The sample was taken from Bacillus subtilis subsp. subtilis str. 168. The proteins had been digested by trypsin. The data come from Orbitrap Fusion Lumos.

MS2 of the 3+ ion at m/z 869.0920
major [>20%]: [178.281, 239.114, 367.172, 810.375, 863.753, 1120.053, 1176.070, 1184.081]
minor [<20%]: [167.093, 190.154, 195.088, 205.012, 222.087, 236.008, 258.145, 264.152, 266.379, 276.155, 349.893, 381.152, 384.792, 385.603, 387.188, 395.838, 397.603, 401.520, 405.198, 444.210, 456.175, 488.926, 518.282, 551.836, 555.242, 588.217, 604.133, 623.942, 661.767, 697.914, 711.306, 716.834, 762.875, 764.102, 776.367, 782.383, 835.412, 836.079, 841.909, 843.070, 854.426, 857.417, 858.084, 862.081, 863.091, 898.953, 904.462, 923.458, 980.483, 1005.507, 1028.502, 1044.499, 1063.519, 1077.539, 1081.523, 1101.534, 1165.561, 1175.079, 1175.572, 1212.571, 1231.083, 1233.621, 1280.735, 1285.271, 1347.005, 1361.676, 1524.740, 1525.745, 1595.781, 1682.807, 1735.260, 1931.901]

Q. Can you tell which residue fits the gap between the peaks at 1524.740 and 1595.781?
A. The gap equals 71.041 and corresponds to alanine (A), which has a residue mass of 71.037.

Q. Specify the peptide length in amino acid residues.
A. It has 22 residues.

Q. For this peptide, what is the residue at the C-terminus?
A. Residue: lysine (K).

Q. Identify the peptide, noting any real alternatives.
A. THQSQEVISAYQDLTKEELEEK
Reliability: firm

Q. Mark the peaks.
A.
239.114: b2+
258.145: y2-H2O+
276.155: y2+
367.172: b3+
387.188: y3-H2O+
405.198: y3+
444.210: int SQEV
518.282: y4+
711.306: b6+
762.875: y12++
776.367: y6+
782.383: a7+
810.375: b7+
835.412: y21+++
841.909: y14++
863.091: p-H2O+++
904.462: y7+
923.458: b8+
1005.507: y8+
1044.499: b18++
1063.519: b10-H2O+
1081.523: b10+
1120.053: y19++
1165.561: b20++
1175.079: y20-H2O++
1175.572: y20-NH3++
1176.070: y20-NH3++ 13C
1184.081: y20++
1233.621: y10+
1361.676: y11+
1524.740: y12+
1525.745: y12+ 13C
1595.781: y13+
1682.807: y14+